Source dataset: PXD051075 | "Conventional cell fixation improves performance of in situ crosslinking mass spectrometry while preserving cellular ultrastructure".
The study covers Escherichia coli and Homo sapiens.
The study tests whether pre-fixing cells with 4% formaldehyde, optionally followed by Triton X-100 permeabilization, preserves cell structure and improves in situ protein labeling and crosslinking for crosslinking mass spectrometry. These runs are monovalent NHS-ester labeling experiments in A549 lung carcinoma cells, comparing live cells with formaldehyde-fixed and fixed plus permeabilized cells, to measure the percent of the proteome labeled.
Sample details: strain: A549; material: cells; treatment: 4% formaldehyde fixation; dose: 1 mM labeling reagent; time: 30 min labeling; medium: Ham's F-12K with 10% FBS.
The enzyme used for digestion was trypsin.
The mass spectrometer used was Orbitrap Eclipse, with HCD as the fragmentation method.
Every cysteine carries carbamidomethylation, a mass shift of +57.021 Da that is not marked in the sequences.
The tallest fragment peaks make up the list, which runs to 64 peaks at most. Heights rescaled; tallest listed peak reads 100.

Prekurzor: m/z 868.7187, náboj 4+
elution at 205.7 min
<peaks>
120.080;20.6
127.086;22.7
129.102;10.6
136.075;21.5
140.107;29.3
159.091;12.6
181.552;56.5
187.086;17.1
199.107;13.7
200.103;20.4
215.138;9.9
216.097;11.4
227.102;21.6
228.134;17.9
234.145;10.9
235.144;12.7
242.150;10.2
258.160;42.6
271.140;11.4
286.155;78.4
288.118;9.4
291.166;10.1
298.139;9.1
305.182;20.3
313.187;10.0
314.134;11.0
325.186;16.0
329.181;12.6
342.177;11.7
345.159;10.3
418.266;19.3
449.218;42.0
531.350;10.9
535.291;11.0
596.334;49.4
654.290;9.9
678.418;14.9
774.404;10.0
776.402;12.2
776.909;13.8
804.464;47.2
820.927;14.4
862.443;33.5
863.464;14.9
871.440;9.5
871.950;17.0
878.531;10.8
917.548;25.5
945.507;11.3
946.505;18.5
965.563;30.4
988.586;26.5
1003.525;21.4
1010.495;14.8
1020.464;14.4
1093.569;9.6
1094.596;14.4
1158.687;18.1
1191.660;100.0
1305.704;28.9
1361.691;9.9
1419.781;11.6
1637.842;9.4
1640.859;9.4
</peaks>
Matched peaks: y2 +SK at 234.145, y3 +A at 305.182, y4 +I at 418.266, y5 +I at 531.350, y6 +F at 678.418, y8 +SL at 878.531, y9 +S at 965.563, y11 +PE at 1191.660, y11^2 at 596.334, y12 +N at 1305.704, b2 +VW at 286.155, b3 +Y at 449.218, b7 at 862.443, b14^2 at 820.927, b15^2 +T at 871.440, y1-H2O at 129.102, a2 at 258.160, PE-CO internal at 199.107, AQ internal at 200.103, TL internal at 215.138, PE internal at 227.102, NI internal at 228.134, QL internal at 242.150, LAQ internal at 313.187, PES internal at 314.134, LNP internal at 325.186, imm(F) at 120.080, imm(Y) at 136.075, imm(W) at 159.091
Likeliest peptide: VWYVSNIDGTHIAK[+56.0262]TLAQLNPESSLFIIASK
Confidence: 0.85
Next best: something unlisted (0.15)
Theoretical neutral mass: 3470.8450 Da
Intensity explained: 55%
Source protein: Glucose-6-phosphate isomerase (GPI, P06744)
Location: 181-211
Taxon: Homo sapiens